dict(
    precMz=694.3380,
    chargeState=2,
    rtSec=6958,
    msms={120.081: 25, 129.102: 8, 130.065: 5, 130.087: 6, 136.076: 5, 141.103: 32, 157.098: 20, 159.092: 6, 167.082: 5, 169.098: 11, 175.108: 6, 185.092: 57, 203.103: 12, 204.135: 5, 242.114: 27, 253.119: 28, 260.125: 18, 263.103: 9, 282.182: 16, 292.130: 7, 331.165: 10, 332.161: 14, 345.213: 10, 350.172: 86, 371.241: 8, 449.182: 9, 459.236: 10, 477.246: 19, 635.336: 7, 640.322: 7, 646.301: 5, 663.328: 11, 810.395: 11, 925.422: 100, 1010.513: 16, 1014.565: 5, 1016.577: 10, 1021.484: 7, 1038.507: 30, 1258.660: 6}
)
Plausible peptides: {"[Carbamidomethyl]-KYQWFDLPSF": "low, 55%", "K[Carbamidomethyl]YQWFDLPSF": "very low, 10%"}
Same sequence; the site is what is uncertain.
Neutral mass: 1386.661 Da
Fragment ions, taking the likeliest candidate: 120.081 is F immonium; 136.076 is Y immonium; 157.098 is internal PS-CO; 159.092 is W immonium; 167.082 is internal PS-H2O; 185.092 is internal PS; 253.119 is y2; 263.103 is internal FD; 292.130 is internal YQ; 332.161 is b2-NH3; 350.172 is y3; 449.182 is internal WFD; 459.236 is b3-H2O; 477.246 is b3; 646.301 is b4-NH3; 663.328 is b4; 810.395 is b5; 925.422 is b6; 1010.513 is a7; 1021.484 is b7-NH3; 1038.507 is b7

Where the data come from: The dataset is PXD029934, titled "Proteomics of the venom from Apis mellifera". The origin of the sample is Apis mellifera. Sample details: material: crude venom. The digest was prepared with trypsin. The spectra were recorded on Q Exactive HF-X.